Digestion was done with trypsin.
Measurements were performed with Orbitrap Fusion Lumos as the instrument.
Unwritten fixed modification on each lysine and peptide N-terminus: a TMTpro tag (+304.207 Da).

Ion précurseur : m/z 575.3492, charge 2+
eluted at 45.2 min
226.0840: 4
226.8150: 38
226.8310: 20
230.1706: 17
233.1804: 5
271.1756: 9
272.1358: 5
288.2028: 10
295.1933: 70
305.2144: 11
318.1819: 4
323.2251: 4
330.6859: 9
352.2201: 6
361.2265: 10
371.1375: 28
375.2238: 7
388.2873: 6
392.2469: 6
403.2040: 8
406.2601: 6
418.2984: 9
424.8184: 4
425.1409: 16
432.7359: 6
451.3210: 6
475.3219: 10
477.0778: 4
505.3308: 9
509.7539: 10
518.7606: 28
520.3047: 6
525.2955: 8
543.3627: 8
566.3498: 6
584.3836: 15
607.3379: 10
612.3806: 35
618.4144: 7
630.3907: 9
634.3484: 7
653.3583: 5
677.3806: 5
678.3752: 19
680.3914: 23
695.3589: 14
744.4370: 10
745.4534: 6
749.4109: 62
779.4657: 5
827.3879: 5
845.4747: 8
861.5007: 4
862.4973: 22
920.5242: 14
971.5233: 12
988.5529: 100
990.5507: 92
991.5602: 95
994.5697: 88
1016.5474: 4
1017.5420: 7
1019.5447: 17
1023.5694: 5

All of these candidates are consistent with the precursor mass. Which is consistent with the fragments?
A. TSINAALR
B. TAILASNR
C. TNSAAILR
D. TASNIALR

TNSAAILR (C). In terms of matched b and y ions, the counts are 4 for A, 2 for B, 10 for C and 5 for D.

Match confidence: 99%
Assigned peaks: 288.2028 y2 | 543.3627 y5 | 630.3907 y6 | 744.4370 y7 | 406.2601 b1 | 520.3047 b2 | 607.3379 b3 | 678.3752 b4 | 749.4109 b5 | 862.4973 b6 | 271.1756 y2-NH3 | 612.3806 y6-H2O | 845.4747 b6-NH3 | 566.3498 precursor-H2O++ | 305.2144 intact tag